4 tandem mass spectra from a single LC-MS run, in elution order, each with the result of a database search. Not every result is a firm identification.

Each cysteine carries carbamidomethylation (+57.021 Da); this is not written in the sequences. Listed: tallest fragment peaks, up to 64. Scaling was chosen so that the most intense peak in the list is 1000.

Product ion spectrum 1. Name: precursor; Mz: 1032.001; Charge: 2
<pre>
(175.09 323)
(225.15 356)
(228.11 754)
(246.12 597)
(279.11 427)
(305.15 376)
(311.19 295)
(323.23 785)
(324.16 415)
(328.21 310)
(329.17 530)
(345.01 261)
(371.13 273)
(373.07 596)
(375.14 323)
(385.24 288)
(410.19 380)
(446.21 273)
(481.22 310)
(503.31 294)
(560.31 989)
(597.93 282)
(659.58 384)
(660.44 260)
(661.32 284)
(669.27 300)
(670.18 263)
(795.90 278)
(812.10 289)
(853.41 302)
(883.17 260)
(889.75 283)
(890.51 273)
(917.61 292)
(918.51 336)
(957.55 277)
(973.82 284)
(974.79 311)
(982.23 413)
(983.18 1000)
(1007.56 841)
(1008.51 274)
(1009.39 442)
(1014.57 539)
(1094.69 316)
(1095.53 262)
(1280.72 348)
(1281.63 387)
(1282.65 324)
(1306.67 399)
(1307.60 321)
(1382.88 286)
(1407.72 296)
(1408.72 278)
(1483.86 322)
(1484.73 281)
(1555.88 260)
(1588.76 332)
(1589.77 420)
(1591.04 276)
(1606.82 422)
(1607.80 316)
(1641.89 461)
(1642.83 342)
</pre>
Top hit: no peptide assigned
Neutral mass: 2061.987 Da

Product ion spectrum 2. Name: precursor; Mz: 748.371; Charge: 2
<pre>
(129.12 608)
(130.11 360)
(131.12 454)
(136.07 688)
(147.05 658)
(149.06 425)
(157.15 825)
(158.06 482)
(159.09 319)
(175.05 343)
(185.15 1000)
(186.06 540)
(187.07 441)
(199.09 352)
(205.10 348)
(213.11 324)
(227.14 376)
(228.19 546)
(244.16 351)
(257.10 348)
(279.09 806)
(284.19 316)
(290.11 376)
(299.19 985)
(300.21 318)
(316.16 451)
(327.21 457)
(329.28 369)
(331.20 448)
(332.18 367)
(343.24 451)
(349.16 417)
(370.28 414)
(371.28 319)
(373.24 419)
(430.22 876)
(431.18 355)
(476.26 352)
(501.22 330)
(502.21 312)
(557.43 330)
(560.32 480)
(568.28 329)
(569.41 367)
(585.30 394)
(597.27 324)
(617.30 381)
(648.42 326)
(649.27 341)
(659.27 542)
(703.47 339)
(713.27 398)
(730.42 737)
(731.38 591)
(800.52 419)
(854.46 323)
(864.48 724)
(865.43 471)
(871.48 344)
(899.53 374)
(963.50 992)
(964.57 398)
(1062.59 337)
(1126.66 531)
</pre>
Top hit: AINAYVTDM(ox)APWK
Probability: 0.95
Next best: nothing close
Mods: oxidation on M9
Protein's organism: Trypanosoma brucei
Neutral mass: 1494.727 Da
Fragment assignments:
- y1+ +K, 147.05
- y3+ +PW, 430.22
- y4+ +A, 501.22
- y5+ +M(ox), 648.42
- y7+ +TD, 864.48
- y8+ +V, 963.50
- y9+ +Y, 1126.66
- b2+ +AI, 185.15
- b3+ +N, 299.19
- b4+ +A, 370.28
- y1-H2O+, 129.12
- a2+, 157.15
- immonium Y, 136.07
- immonium W, 159.09
- y3+ isotope, 431.18
- y7+ isotope, 865.43
- y8+ isotope, 964.57

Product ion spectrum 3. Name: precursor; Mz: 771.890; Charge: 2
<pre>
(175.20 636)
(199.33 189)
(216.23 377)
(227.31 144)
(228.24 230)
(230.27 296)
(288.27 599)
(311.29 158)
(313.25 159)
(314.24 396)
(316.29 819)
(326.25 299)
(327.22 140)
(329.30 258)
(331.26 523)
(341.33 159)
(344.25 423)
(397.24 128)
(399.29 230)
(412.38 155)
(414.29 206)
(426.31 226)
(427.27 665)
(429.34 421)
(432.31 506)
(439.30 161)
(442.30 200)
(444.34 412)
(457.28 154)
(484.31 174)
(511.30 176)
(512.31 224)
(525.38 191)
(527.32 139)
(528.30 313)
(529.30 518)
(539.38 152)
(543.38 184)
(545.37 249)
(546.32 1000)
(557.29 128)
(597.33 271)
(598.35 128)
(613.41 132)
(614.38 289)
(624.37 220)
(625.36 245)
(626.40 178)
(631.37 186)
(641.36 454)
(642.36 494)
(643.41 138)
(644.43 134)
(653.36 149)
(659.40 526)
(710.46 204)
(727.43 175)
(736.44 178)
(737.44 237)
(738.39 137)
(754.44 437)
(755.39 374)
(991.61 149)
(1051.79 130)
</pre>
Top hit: no peptide assigned
Neutral mass: 1541.765 Da

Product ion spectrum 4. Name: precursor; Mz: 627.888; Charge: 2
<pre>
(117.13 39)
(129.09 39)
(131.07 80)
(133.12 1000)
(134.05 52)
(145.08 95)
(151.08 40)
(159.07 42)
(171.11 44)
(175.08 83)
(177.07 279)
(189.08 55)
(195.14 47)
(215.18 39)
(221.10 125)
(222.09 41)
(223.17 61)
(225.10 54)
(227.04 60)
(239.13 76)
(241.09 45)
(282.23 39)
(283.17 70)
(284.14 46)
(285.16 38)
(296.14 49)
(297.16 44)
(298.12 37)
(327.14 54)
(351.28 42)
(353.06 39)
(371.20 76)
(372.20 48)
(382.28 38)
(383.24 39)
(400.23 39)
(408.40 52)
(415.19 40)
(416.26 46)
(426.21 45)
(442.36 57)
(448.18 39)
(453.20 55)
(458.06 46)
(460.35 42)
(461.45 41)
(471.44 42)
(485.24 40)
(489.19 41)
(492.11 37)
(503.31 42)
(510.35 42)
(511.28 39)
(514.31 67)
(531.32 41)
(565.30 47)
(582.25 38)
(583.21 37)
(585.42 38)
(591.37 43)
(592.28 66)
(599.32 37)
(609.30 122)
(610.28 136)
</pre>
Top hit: unknown
Neutral mass: 1253.761 Da

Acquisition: Source species: Trypanosoma brucei. The study asks how the organizer protein RESC14 shapes protein interactions within the RNA editing substrate binding complex in Trypanosoma brucei mitochondria. RESC6 and RESC8 were TurboID-tagged in a RESC14 RNAi background, biotinylated mitochondrial proteins were pulled down with streptavidin, and the parental 29-13 cells served as the negative control. Protease: trypsin. MS/MS on Orbitrap Fusion Lumos, fragmentation by HCD. MS2 resolution: low (0.5 m/z tolerance).